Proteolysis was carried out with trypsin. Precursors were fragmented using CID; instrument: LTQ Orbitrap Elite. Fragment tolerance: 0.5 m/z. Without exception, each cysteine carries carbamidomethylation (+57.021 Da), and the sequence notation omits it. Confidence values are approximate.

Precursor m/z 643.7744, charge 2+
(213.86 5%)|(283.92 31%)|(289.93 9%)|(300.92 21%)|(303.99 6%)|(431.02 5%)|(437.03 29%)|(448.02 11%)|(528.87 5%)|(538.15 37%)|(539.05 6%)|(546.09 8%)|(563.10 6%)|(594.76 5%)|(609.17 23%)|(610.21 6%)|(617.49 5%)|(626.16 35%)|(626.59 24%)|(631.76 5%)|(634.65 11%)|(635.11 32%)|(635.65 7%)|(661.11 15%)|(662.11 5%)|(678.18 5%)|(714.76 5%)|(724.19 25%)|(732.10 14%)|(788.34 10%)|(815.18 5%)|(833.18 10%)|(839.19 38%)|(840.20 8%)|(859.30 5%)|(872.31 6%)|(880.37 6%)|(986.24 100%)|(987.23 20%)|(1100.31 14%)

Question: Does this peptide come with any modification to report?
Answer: No, none to report.

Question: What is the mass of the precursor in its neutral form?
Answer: 1285.534 Da. Working: subtract the proton mass 1.00728 from the m/z, then multiply by 2.

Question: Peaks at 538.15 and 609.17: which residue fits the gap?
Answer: Between the peaks lies a gap of 71.02, matching alanine (A), for which the residue mass is 71.04.

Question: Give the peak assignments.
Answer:
- 986.24: y8
- 839.19: y7
- 538.15: y4
- 635.11: precursor-H2O++
- 283.92: b2-NH3
- 437.03: y3
- 724.19: y6
- 609.17: y5
- 300.92: b2
- 987.23: y8 isotope
- 661.11: b5-NH3
- 732.10: b6-NH3
- 1100.31: y9
- 448.02: b3
- 833.18: b7-NH3
- 289.93: y2
- 840.20: y7 isotope
- 546.09: b4-NH3
- 539.05: y4 isotope
- 563.10: b4
- 610.21: y5 isotope
- 678.18: b5
- 431.02: b3-NH3
- 662.11: b5-NH3 isotope

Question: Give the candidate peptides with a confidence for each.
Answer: WNFDDATFDR (99%)

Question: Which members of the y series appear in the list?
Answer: y2, y3, y4, y5, y6, y7, y8 and y9.

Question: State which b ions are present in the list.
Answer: b2, b3, b4 and b5.

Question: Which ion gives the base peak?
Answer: m/z 986.24 is labelled y8, which refers to the last 8 residues (FDDATFDR), charge 1+.